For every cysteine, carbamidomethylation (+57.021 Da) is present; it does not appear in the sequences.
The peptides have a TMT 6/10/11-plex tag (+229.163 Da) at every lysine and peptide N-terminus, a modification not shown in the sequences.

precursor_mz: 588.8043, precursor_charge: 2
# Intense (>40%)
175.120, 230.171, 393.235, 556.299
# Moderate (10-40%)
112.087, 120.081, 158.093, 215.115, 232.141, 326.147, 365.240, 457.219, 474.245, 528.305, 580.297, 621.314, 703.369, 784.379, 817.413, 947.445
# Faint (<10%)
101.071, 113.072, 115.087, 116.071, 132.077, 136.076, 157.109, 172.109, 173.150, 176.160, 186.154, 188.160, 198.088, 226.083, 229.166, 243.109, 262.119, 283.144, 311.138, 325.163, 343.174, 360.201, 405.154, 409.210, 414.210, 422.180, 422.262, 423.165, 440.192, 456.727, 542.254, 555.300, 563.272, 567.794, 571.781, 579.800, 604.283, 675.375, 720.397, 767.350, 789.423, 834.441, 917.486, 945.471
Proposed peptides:
1) YYFNQGR (0.99)
Formula: C52[13C]4H78N13[15N]O14; Precursor mass error: +1.2 ppm; Share of listed intensity explained: 80%; Backbone bonds with an ion: 6 of 6; Protein match: Pherophorin domain-containing protein (CHLRE_06g299150v5, A0A2K3DQU3); Protein positions: 294-300; Order not shown by the fragments: none
Peak labels: imm(Q) at 101.071, imm(R-NH3) at 112.087, imm(F) at 120.081, imm(Y) at 136.076, y1-H2O at 157.109, y1-NH3 at 158.093, y1 at 175.120, y2-NH3 at 215.115, cleaved tag at 230.171, y2 at 232.141, internal NQ at 243.109, internal FN at 262.119, internal YF-CO at 283.144, internal YF at 311.138, y3-NH3 at 343.174, y3 at 360.201, a1 at 365.240, b1 at 393.235, y4-NH3 at 457.219, y4 at 474.245, a2 at 528.305, b2 at 556.299, prec-H2O++ at 579.800, prec-NH3++ at 580.297, y5-NH3 at 604.283, y5 at 621.314, a3 at 675.375, b3 at 703.369, y6-NH3 at 767.350, y6 at 784.379, b4 at 817.413, b5 at 945.471

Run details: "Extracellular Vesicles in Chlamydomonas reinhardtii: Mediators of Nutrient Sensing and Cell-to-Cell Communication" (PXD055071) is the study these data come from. The specimen is from Chlamydomonas reinhardtii. Sample details: material: extracellular vesicles from culture medium. Digestion of the proteins employed trypsin. Which instrument and fragmentation? Orbitrap Fusion and HCD.